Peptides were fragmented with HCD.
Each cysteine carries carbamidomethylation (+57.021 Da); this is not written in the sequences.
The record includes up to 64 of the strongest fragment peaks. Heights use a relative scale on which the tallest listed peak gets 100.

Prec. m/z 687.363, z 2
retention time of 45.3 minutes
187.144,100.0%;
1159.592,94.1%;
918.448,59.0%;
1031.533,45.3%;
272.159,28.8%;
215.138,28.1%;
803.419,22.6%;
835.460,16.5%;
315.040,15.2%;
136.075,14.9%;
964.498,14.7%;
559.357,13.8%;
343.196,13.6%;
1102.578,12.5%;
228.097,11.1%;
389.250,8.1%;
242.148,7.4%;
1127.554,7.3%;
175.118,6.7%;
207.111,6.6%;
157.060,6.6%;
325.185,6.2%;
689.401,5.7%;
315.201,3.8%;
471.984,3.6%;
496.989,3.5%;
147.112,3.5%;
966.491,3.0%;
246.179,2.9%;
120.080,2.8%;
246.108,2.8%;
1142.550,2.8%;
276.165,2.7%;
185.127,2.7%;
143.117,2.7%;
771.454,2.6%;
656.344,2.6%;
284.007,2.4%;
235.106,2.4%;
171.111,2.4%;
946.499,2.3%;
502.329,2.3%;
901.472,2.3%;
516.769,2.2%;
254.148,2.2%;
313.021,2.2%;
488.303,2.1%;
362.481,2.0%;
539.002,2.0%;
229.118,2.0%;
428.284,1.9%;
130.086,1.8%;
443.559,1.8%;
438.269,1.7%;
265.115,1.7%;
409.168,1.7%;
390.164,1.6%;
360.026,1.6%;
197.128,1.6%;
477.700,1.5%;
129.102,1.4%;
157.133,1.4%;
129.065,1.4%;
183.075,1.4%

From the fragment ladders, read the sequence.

The uncharged mass of the precursor at m/z 687.363 (2+) is 1372.711 Da.

Stepping through the y ions from the C-terminus, beginning from water plus a proton (19.018):
y1 175.118: +156.100 = R
y2 276.165: +101.047 = T
y3 389.250: +113.085 = L/I
y4 502.329: +113.079 = L/I
y5 559.357: +57.028 = G
y7 803.419: +244.062 = a gap that may be D + E (this step gives no order)
y8 918.448: +115.029 = D
y9 1031.533: +113.085 = L/I
y10 1102.578: +71.045 = A
y11 1159.592: +57.014 = G
End of the y ladder to MH+: 214.13 = a gap that may be L/I + T (this step gives no order)

We read the b series from the N-terminus, starting from a proton (1.007):
b2 215.138: +214.131 = a gap that may be L/I + T (this step gives no order)
b3 272.159: +57.021 = G
b4 343.196: +71.037 = A

Sequence with mass gaps: {214.131}GALD{244.062}GLLTR. Read L as L or I.

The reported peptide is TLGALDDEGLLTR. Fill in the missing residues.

214.131 = TL (calculated 214.132)
244.062 = DE (calculated 244.070)
The whole peptide comes to 1372.720 Da, against 1372.711 measured.

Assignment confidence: 99%
Ion assignments: 129.07 int GA; 143.12 int LG-CO; 157.13 int AL-CO; 171.11 int LG; 175.12 y(1); 185.13 int AL; 187.14 a(2); 197.13 b(2)-H2O; 215.14 b(2); 229.12 int LD; 242.15 int LGA; 254.15 b(3)-H2O; 272.16 b(3); 276.17 y(2); 315.20 a(4); 325.19 b(4)-H2O; 343.20 b(4); 389.25 y(3); 438.27 b(5)-H2O; 502.33 y(4); 559.36 y(5); 803.42 y(7); 918.45 y(8); 1031.53 y(9); 1102.58 y(10); 1159.59 y(11)